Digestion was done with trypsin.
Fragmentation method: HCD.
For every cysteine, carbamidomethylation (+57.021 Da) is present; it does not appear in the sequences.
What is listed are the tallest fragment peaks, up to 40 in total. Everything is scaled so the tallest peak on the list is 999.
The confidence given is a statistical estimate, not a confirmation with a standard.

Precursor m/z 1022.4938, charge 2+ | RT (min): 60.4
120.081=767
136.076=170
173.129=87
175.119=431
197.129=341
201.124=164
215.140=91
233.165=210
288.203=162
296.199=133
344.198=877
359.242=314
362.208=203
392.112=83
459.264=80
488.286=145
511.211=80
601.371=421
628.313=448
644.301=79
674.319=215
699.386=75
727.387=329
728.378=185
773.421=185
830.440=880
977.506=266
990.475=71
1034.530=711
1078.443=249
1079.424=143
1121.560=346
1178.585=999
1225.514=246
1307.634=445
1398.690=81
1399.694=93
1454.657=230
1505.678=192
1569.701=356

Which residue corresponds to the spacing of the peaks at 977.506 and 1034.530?
Gap 57.024: glycine (G), residue mass 57.021.

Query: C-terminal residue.
R (arginine).

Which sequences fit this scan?
LTFIDM[+15.9949]EGSGFGGDLEALR, 99%

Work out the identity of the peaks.
120.081: imm. F
175.119: y1
197.129: b2-H2O
215.140: b2
288.203: y2
344.198: b3-H2O
359.242: y3
362.208: b3
392.112: int(DM[+15.9949]E)
488.286: y4
601.371: y5
773.421: y7
830.440: y8
977.506: y9
1034.530: y10
1121.560: y11
1178.585: y12
1307.634: y13
1454.657: y14
1569.701: y15

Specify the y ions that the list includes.
y1, y2, y3, y4, y5, y7, y8, y9, y10, y11, y12, y13, y14 and y15.

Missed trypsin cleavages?
None present.

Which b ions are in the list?
b2 and b3.

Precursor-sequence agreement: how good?
The m/z calculates to 1022.4882, so the error is +5.4 ppm.